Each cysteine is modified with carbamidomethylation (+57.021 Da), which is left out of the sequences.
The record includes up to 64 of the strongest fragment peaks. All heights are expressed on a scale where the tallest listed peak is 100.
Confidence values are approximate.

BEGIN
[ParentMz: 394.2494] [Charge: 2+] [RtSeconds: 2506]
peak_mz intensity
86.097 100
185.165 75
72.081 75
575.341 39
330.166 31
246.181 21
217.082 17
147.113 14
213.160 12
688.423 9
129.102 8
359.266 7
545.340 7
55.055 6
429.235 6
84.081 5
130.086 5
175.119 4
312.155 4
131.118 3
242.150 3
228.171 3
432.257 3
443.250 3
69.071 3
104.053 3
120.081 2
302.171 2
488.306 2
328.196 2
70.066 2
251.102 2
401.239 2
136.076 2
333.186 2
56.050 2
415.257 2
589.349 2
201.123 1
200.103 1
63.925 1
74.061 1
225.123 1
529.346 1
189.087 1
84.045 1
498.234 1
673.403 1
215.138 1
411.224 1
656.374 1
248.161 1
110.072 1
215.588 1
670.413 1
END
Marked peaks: y1 +K at 147.11; y2 +V at 246.18; y3 +I at 359.27; y4 +E at 488.31; y5 +S at 575.34; y6 +I at 688.42; b2 +VI at 213.16; b4 +SE at 429.24; y1-H2O at 129.10; y1-NH3 at 130.09; y2-H2O at 228.17; y6-H2O at 670.41; b4-H2O at 411.22; a2 at 185.17; a4 at 401.24; internal SE-CO at 189.09; internal IS at 201.12; internal SE at 217.08; internal ISE-H2O at 312.16; internal ISE at 330.17; internal ISEI at 443.25; imm. V at 72.08; imm. E-H2O at 84.05; imm. K-NH3 at 84.08; imm. L/I at 86.10
Top hit: VISEIVK, very high, 99%
Mass error: -1.1 ppm | Bond coverage: 6 of 6 | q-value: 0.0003 | Protein match: YqeY family protein (PBR_2748, D8DZ35) | Location: 139-145 | Stretches of unproven order: none

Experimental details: Derived from Segatella baroniae B14. Sample details: strain: B14; material: cells; medium: M2-B. The peptides result from digestion with trypsin. Acquisition: HCD on Q Exactive HF.